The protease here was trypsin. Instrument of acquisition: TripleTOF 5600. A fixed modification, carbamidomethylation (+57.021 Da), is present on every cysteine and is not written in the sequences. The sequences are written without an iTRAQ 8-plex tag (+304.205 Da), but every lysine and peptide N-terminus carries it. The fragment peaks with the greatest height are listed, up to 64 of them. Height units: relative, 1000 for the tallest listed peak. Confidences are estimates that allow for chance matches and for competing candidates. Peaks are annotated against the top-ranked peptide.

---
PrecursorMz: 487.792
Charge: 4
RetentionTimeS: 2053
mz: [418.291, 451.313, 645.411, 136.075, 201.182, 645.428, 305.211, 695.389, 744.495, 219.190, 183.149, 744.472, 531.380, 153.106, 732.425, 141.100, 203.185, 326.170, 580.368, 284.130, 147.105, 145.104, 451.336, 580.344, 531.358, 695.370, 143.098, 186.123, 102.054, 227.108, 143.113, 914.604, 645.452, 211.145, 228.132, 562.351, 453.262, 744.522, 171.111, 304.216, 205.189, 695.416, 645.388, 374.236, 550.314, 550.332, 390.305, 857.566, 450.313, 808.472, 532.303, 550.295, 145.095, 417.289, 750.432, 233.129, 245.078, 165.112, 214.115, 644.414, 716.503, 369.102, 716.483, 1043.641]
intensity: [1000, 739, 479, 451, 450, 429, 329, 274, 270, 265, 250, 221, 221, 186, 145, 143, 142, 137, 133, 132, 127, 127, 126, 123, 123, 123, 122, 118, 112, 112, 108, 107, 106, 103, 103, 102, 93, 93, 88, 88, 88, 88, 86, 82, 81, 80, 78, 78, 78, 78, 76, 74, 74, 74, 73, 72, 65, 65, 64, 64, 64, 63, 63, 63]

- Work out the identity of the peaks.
  451.313 is y1 +K, 580.368 is y2 +E, 695.389 is y3 +D, 808.472 is y4 +I, 453.262 is y5 2+ +P, 418.291 is b1 +I, 531.380 is b2 +I, 645.428 is b3 +N, 744.495 is b4 +V, 857.566 is b5 +I, 914.604 is b6 +G, 1043.641 is b7 +E, 562.351 is y2-H2O, 390.305 is a1, 326.170 is int PID, 102.054 is imm(E), 305.211 is tag ion

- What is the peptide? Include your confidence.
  {"IINVIGEPIDEK": "secure, 99%"}